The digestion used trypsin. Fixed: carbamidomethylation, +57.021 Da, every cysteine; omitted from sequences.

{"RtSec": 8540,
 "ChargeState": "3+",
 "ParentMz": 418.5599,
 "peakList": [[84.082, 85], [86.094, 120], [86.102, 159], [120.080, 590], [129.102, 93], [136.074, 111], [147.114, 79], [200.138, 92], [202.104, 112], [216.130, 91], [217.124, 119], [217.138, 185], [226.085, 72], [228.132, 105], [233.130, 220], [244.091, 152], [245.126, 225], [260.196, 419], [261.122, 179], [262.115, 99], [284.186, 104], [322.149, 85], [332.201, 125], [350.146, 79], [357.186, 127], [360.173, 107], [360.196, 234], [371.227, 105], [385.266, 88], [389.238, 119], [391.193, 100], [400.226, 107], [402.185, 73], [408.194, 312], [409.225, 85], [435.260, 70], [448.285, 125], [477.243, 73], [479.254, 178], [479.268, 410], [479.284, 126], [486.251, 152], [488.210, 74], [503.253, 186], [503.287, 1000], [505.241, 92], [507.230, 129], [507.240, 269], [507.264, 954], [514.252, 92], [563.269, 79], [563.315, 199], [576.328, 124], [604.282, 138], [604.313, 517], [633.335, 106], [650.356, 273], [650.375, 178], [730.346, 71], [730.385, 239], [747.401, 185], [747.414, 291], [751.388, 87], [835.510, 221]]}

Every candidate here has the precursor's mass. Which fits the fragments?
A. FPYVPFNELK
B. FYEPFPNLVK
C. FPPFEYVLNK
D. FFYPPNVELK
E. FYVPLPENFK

A

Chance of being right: 0.99
What each peak is: Imm-K-NH3 = 84.082 | Imm-L/I = 86.094 | Imm-F = 120.080 | y1-H2O = 129.102 | Imm-Y = 136.074 | y1 = 147.114 | a2 = 217.138 | internal-NE-H2O = 226.085 | internal-PY-CO = 233.130 | internal-NE = 244.091 | b2 = 245.126 | y2 = 260.196 | internal-PY = 261.122 | internal-FN = 262.115 | internal-PYV = 360.196 | y3-H2O = 371.227 | y3 = 389.238 | b3 = 408.194 | a4 = 479.268 | y4-NH3 = 486.251 | internal-PFNE = 488.210 | y4 = 503.287 | b4 = 507.264 | a5 = 576.328 | b5 = 604.313 | y5-NH3 = 633.335 | y5 = 650.356 | y6-NH3 = 730.385 | y6 = 747.401 | b6 = 751.388